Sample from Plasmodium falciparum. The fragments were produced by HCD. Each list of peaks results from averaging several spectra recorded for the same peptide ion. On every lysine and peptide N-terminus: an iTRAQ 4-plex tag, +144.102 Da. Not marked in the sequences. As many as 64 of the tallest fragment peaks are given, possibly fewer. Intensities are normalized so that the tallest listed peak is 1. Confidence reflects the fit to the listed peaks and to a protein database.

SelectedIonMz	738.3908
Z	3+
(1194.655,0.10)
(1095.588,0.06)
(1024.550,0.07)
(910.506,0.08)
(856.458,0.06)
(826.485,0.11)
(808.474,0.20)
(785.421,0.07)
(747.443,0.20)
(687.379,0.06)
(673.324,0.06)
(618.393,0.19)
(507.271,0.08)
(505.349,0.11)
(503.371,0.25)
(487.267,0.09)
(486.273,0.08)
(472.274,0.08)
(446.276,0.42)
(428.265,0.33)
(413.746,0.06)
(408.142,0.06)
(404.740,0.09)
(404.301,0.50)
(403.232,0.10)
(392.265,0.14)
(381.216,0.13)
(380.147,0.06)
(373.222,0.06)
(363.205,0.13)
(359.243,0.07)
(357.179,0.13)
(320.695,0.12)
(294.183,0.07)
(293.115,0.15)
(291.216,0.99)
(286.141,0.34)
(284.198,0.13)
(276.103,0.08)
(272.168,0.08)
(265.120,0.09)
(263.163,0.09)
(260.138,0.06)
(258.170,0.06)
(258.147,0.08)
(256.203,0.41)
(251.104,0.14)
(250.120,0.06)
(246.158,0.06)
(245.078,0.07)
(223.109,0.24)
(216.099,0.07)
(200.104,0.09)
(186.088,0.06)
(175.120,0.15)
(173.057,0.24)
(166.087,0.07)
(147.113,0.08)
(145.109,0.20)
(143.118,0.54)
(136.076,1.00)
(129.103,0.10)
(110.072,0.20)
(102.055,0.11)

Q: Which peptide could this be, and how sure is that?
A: TLSPPVSYEANYEDVIK
Estimated confidence: 99%

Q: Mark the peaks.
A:
immonium E 102.055
immonium Y 136.076
cleaved tag 145.109
int AN 186.088
int SY-CO 223.109
int ED 245.078
b1 246.158
int SY 251.104
int YE-CO 265.120
y1 291.216
int YE 293.115
int PPV 294.183
b2 359.243
int SYE 380.147
int SPPV 381.216
y2 404.301
int YED 408.142
b3-H2O 428.265
b3 446.276
y3 503.371
y4 618.393
int PPVSYE 673.324
y5 747.443
b7-H2O 808.474
b7 826.485
y6 910.506
y7 1024.550
y8 1095.588

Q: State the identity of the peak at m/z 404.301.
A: m/z: 404.301 | Ion: y2 | Description: the last 2 residues (IK), charge 1+

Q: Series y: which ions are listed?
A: y1, y2, y3, y4, y5, y6, y7 and y8.

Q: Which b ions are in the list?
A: b1, b2, b3 and b7.